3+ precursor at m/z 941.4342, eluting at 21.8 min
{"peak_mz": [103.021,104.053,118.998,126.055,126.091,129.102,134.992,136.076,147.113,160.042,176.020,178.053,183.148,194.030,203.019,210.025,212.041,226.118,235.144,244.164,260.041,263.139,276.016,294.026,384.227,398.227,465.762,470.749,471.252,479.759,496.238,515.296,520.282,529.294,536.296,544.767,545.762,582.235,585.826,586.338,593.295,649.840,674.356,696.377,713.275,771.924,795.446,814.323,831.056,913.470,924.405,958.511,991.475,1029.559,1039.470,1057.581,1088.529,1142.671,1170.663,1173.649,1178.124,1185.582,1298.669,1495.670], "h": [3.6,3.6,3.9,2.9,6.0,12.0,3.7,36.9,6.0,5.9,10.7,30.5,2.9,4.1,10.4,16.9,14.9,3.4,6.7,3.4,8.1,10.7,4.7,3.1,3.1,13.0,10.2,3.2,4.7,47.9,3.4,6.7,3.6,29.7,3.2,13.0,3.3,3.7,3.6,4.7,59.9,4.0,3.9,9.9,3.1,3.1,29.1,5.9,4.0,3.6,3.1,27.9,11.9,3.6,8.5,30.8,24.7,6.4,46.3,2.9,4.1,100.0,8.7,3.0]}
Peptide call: IN[Deamidated]ARWDAPDDELDNDNSSARLFER as its M+2 isotope
ID confidence: doubtful, 15%
Runners-up: INARWDAPDDELDN[Deamidated]DNSSARLFER as its M+2 isotope (doubtful, 15%); INARWDAPDDELDNDN[Deamidated]SSARLFER as its M+2 isotope (doubtful, 15%); QELLKHQRMHTGHLPFDC[Carbamidomethyl]DDC[Carbamidomethyl]GK (doubtful, 10%); none of these (tentative, 45%)
Neutral mass: 2821.281 Da (M+2 peak)
Interpreted peaks (best match): y3 2+ = 226.12

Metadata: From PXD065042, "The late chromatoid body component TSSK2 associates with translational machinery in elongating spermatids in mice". The sample was sourced from Mus musculus. Sample conditions: strain: C57BL/6; material: testis lysate; treatment: anti-TSSK2 immunoprecipitation; extract: co-immunoprecipitation on Protein G beads. The proteins were cleaved with trypsin. The peptide ions were fragmented by HCD; the mass spectrometer was Q Exactive HF.